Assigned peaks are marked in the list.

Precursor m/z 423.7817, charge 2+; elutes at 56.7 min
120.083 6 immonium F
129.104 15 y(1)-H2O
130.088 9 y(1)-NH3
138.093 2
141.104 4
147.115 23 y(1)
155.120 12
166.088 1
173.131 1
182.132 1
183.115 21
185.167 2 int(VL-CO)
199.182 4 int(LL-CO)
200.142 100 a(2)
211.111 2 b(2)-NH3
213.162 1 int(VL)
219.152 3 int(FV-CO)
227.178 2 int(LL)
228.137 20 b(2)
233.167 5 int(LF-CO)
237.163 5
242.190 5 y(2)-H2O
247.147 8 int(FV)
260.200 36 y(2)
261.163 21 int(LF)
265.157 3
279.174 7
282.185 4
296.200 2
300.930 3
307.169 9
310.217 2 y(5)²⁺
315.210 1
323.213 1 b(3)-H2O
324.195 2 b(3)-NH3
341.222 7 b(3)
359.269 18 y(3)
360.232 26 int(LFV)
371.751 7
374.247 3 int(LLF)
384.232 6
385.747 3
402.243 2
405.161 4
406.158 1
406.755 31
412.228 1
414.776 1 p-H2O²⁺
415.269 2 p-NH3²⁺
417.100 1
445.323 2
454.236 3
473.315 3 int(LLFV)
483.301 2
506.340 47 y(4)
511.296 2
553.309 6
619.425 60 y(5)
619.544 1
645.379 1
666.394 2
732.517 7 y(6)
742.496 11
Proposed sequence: NLLFVLK (prob. 99%)
Modifications: none
Molecular formula: C42H71N9O9
Precursor error: +13.4 ppm
Matched intensity: 73%
Bond coverage: 6 of 6
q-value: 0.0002
Order not fixed by the main ion series: none

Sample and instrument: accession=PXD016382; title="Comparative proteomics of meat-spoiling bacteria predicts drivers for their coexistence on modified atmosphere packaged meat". Recorded for this sample: material: bacterial cells; medium: meat simulation medium; time: exponential growth phase. Proteins were cut into peptides with trypsin. For these measurements the instrument was Q Exactive HF-X and fragmentation was done by HCD.